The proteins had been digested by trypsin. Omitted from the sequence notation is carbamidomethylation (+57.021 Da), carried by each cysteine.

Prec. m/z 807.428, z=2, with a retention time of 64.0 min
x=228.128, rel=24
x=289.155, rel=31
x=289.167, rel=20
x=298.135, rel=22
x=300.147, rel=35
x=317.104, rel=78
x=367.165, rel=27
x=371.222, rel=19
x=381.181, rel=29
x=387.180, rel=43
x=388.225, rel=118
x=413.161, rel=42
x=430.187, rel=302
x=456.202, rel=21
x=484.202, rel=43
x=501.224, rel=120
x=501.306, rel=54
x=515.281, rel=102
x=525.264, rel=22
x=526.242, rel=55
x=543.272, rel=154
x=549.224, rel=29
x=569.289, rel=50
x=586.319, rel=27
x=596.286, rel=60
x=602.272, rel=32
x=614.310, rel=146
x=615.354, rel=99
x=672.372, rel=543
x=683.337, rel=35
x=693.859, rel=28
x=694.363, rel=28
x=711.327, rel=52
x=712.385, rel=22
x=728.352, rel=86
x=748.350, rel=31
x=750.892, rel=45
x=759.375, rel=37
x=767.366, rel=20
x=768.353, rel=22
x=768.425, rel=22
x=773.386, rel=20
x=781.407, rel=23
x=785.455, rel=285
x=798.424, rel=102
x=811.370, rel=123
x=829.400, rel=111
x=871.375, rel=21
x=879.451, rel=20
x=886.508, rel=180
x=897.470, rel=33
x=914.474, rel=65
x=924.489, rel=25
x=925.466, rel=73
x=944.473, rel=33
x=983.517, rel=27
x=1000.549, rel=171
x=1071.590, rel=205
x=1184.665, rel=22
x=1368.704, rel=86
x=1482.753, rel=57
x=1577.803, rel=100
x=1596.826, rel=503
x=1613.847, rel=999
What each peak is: y2 at 289.167; y3 at 388.225; y4 at 501.306; y5 at 615.354; y6 at 672.372; y7 at 785.455; y8 at 886.508; y9 at 1000.549; y10 at 1071.590; y11 at 1184.665; y13++ at 693.859; y14++ at 750.892; b4 at 430.187; b5 at 543.272; b6 at 614.310; b7 at 728.352; b8 at 829.400; y7-NH3 at 768.425; y9-NH3 at 983.517; y13-H2O at 1368.704; y14-H2O at 1482.753; b3-NH3 at 298.135; b4-NH3 at 413.161; b5-H2O at 525.264; b5-NH3 at 526.242; b7-NH3 at 711.327; b9-H2O at 924.489; b9-NH3 at 925.466; a5 at 515.281; a6 at 586.319; precursor-H2O++ at 798.424; precursor at 1613.847; internal NSD at 317.104; y13++ iso1 at 694.363
Candidate: LNSDLANTLGNLVNR (confidence 0.99)
Intensity explained: 72%; Bond coverage: 12 of 14; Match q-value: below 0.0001; Precursor neutral mass: 1612.841 Da; Stretches of unproven order: S3-D4, N14-R15